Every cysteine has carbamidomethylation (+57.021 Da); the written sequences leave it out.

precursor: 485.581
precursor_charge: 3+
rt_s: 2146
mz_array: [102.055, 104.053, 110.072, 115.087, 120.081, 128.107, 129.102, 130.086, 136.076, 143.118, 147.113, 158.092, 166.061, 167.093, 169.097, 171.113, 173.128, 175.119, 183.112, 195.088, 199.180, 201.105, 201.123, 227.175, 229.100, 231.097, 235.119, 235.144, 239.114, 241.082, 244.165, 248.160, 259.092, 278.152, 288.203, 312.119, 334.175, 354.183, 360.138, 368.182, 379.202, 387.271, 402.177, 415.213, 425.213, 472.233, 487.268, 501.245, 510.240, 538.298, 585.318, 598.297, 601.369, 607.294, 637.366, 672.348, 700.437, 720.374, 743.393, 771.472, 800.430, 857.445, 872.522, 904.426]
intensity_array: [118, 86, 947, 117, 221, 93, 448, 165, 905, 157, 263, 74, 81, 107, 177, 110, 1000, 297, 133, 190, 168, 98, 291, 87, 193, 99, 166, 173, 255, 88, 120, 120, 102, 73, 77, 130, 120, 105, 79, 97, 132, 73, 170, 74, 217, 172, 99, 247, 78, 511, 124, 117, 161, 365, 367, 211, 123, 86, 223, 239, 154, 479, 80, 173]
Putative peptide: THYVPHLPMMTK
Conf.: 99%
Other possibilities: -
Formula: C66H103N17O16S2
Theoretical neutral mass: 1453.7210 Da
Share of listed intensity explained: 35%
Bond coverage: 10 of 11
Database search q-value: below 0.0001
Protein match: Stabilizer of axonemal microtubules 1 (JEQ12_009204, A0A836AFM1)
Position in protein: 378-389
Species: Ovis aries
Residues whose order the peaks leave open: T1-H2
Fragment matches: 110.072 is immonium H; 136.076 is immonium Y; 129.102 is y1-H2O; 607.294 is y5; 147.113 is y1; 239.114 is b2; 501.245 is b4; 402.177 is b3; 130.086 is y1-NH3; 379.202 is y3; 248.160 is y2; 598.297 is b5; 368.182 is b6^2+; 104.053 is immonium M; 720.374 is y6; 360.138 is internal PMM; 510.240 is y4
Likely co-fragmented peptide: LGYVIYSR [z=2] - 171.113 is b2; 175.119 is y1; 334.175 is b3; 425.213 is y3; 538.298 is y4; 637.366 is y5; 800.430 is y6; 857.445 is y7

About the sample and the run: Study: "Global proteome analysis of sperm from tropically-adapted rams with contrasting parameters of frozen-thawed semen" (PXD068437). The biological source of the sample is Ovis aries. Sample conditions: strain: hair sheep. Protease used: trypsin. MS/MS acquired on Q Exactive Plus.